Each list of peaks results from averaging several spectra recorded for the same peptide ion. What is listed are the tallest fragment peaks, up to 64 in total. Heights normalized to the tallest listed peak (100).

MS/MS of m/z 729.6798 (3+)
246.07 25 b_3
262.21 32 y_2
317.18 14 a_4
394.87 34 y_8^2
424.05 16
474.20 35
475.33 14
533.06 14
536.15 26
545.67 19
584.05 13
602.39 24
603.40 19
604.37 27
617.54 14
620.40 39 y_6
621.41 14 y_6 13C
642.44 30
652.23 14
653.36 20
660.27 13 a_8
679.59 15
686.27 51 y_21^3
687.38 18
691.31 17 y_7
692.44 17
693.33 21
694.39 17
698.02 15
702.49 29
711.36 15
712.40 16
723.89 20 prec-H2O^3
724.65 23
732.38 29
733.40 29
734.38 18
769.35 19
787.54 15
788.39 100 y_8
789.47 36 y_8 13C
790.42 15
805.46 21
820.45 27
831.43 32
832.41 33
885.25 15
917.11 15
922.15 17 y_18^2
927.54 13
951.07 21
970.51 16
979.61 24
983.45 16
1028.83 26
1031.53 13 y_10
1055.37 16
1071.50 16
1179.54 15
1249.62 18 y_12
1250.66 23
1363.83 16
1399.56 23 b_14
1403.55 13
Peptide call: MGGVGNDGHIAFNEPASSLASR 99%
Mods: none | Formula: C91H143N29O32S | Calculated mass: 2186.0175 Da | Matched intensity: 33% | Protein: Glucosamine-6-phosphate deaminase (nagB, P0A759) | Residues: 135-156 | Taxon: Escherichia coli

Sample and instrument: Origin (species): Escherichia coli. The fragments were produced by HCD. Expect fragment mass errors of up to 0.5 m/z.